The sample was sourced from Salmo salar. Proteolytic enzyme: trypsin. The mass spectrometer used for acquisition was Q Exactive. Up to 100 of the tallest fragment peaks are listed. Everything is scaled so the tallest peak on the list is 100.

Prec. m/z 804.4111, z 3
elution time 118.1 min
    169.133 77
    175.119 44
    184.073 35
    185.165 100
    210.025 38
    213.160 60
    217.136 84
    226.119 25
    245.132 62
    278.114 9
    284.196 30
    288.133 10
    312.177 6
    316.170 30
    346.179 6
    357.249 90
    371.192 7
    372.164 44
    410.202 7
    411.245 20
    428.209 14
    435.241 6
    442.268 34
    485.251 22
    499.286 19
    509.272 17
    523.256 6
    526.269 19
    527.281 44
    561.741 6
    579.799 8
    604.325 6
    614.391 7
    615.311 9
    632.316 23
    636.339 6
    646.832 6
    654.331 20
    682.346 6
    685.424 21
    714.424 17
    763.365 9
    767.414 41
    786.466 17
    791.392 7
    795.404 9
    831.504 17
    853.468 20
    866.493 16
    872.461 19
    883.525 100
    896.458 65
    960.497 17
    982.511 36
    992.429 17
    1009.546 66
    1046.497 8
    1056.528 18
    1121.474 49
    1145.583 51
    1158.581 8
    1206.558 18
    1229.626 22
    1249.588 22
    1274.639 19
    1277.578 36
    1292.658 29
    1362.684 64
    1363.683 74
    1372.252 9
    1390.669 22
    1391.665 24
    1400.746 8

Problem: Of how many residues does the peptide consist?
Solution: A total of 21 residues.

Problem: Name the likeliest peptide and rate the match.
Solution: AHYIFMDNEFFLPTATGVPLK
How sure: 99%

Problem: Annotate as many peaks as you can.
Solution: 357.25: y3+; 371.19: internal PTAT; 372.16: b3+; 442.27: y9++; 485.25: b4+; 527.28: internal PTATGV; 604.33: a5+; 614.39: y6+; 632.32: b5+; 685.42: y7+; 763.37: b6+; 767.41: y14++; 786.47: y8+; 866.49: y9-NH3+; 883.53: y9+; 992.43: b8+; 1121.47: b9+

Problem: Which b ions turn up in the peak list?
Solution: b3, b4, b5, b6, b8 and b9.